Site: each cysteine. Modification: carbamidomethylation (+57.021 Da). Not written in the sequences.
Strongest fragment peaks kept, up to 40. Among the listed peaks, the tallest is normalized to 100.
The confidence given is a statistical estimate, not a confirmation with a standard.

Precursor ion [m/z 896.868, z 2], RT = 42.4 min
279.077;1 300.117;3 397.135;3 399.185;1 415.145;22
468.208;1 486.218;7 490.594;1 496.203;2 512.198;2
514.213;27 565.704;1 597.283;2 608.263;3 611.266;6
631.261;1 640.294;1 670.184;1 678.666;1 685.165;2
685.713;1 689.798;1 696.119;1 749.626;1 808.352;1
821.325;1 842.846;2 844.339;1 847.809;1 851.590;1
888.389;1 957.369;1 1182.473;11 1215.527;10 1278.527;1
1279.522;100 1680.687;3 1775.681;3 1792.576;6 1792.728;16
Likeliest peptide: DPSDVPPEDEDFM(+15.99)QR, probability 90%
Modified residues: oxidation on M13; Chemical formula: C74H109N19O31S; Calculated mass: 1791.7258 Da; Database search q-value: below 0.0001
Peak assignments: {"y10": 1279.522, "b5": 514.213, "b4": 415.145, "prec": 1792.728, "y9": 1182.473, "y10-CH4SO": 1215.527, "a5": 486.218, "b6": 611.266, "b4-H2O": 397.135, "b3": 300.117, "y4": 597.283, "b5-H2O": 496.203, "internal PSDV": 399.185, "y10-H2O^2": 631.261, "y11^2": 689.798}

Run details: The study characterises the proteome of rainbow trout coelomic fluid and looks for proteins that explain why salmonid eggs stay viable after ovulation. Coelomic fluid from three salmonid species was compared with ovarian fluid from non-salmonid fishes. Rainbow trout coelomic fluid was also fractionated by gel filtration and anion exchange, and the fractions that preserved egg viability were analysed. Cleaved with trypsin. MS used: timsTOF Pro.